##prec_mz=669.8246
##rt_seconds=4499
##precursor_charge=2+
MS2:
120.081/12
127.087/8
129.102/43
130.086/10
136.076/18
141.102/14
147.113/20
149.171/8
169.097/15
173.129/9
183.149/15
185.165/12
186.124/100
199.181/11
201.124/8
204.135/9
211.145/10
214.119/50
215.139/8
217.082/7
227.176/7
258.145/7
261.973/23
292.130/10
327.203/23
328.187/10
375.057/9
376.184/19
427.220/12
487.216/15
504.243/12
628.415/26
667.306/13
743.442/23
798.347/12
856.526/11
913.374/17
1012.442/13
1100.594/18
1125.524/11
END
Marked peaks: y(1) 147.113, y(3) 376.184, y(4) 504.243, y(5) 667.306, y(6) 798.347, y(7) 913.374, y(8) 1012.442, y(9) 1125.524, b(2) 214.119, b(3) 327.203, y(1)-18 129.102, y(1)-17 130.086, y(4)-17 487.216, a(2) 186.124, int YQ 292.130, int LVD 328.187, imm Y 136.076
Top hit: NVLVDMYQNDK (prob. 99%)
Chemical formula: C57H91N15O20S | Precursor error: +4.6 ppm | Bonds covered: 8 of 10 | Precursor neutral mass: 1337.635 Da | Residues whose order the peaks leave open: N1-V2, N9-D10

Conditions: Organism(s): Fusobacterium nucleatum subsp. nucleatum ATCC 23726. Experimental condition: strain: ATCC 23726; material: cells; genome: NZ_CP028109.1. The digesting enzyme was trypsin. MS/MS on Orbitrap Fusion, fragmentation by HCD.